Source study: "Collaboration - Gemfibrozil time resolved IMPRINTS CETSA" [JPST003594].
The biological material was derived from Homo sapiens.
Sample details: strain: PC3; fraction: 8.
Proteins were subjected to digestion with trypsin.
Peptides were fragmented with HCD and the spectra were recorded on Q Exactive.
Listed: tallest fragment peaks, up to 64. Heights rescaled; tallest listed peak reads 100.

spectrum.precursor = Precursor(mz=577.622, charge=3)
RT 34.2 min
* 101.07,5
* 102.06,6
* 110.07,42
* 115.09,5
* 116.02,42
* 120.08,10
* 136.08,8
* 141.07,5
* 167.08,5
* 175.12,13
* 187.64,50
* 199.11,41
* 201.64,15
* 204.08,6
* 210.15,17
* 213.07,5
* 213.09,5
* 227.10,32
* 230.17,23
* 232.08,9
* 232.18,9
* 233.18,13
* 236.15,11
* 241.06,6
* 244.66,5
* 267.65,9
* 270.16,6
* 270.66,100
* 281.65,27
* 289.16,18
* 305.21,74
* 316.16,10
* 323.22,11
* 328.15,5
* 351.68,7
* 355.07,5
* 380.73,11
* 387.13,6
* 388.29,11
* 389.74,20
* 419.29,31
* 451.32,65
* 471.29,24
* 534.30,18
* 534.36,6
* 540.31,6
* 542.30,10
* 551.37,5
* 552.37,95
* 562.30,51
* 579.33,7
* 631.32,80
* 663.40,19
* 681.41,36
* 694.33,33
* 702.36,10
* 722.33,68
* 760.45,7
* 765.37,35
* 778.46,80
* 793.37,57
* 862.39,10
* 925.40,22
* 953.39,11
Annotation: y1 +K(+304.21) at 451.32, y2 +T at 552.37, y3 +E at 681.41, y4 +P at 778.46, y4 2+ at 389.74, b2 +(+304.21)-PC(+57.02) at 562.30, b3 +C(+57.02) at 722.33, b4 +A at 793.37, b5 +C(+57.02) at 953.39, y2-H2O at 534.36, y3-H2O at 663.40, y4-H2O at 760.45, y4-H2O 2+ at 380.73, a2 at 534.30, a3 at 694.33, a4 at 765.37, a5 at 925.40, int PET at 328.15, int C(+57.02)PE at 387.13, imm E at 102.06, cleaved tag at 305.21
Best hit: (+304.21)-PC(+57.02)C(+57.02)AC(+57.02)PETK(+304.21), probability 0.99
Calculated mass: 1729.8447 Da
Intensity explained: 49%
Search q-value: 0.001
Protein: Cytochrome c oxidase copper chaperone (COX17, Q14061)
Residues: 22-30
Precursor neutral mass: 1729.844 Da